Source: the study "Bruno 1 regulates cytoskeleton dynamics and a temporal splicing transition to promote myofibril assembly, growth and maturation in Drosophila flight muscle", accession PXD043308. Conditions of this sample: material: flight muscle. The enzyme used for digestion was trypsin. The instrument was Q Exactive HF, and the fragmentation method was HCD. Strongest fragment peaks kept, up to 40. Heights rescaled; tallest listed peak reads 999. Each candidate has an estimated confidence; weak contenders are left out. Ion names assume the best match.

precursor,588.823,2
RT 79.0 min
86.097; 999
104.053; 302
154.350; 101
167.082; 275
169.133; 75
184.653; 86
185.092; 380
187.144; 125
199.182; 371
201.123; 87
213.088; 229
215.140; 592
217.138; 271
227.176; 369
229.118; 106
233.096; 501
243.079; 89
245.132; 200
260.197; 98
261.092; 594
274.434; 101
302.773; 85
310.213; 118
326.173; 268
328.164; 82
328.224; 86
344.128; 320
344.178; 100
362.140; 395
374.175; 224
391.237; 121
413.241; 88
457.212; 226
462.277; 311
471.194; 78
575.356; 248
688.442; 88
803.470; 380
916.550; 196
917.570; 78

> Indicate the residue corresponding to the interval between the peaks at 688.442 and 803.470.
The gap is 115.028, which matches aspartate (D), residue mass 115.027.

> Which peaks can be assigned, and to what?
y2+ +LK: 260.197
y3+ +M: 391.237
y4+ +A: 462.277
y5+ +L: 575.356
y6+ +L: 688.442
y7+ +D: 803.470
y8+ +L: 916.550
b2+ +EM: 261.092
b3+ +L: 374.175
b2-H2O+: 243.079
b4-H2O+: 471.194
a2+: 233.096
int. LL-CO: 199.182
int. LD-CO: 201.123
int. ML-CO: 217.138
int. LL: 227.176
int. LD: 229.118
int. ML: 245.132
int. DLLA: 413.241
Imm-L/I: 86.097
Imm-M: 104.053

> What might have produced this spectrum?
EMLDLLAMLK 0.99

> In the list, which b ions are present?
b2 and b3.

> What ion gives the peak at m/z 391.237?
For m/z 391.237, the assignment is y3+: the last 3 residues (MLK), charge 1+.

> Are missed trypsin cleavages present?
No site was missed.

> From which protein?
Probable phosphorylase b kinase regulatory subunit beta (CG8475, Q9VLS1), residues 620 to 629 (not unique: other genes encoding it, 1).